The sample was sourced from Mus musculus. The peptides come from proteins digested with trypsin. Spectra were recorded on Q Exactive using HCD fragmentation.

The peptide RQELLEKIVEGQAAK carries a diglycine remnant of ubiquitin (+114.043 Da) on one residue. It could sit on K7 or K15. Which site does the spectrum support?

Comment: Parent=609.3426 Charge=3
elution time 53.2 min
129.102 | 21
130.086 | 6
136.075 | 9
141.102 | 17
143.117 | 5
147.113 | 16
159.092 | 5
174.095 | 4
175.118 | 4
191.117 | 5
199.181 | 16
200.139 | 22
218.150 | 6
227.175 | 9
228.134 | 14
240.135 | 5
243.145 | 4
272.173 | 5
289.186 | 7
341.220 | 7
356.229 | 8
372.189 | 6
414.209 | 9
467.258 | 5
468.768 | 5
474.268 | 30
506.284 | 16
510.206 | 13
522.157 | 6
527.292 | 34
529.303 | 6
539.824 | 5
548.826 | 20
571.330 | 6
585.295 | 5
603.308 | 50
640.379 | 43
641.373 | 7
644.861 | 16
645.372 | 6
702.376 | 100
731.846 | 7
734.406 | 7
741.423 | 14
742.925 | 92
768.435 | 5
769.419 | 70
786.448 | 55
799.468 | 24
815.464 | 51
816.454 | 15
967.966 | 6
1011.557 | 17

So it is K7: RQELLEK(+114.04)IVEGQAAK. The evidence from y(6)+ at 603.308, y(7)+ at 702.376 and y(8)+ at 815.464 fits K7 and not K15.

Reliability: very high, 99%
Fragment matches: y(1)+ (147.113) | y(2)+ (218.150) | y(3)+ (289.186) | y(5)+ (474.268) | y(6)+ (603.308) | y(7)+ (702.376) | y(8)+ (815.464) | y(9)++ (529.303) | b(3)+ (414.209) | b(4)+ (527.292) | b(5)+ (640.379) | b(6)+ (769.419) | b(7)+ (1011.557) | b(7)++ (506.284) | y(1)-H2O+ (129.102) | y(1)-NH3+ (130.086) | y(2)-H2O+ (200.139) | y(6)-H2O+ (585.295) | a(6)+ (741.423) | internal LL-CO (199.181) | internal LL (227.175) | internal K(+114.04)I (356.229) | internal EK(+114.04) (372.189)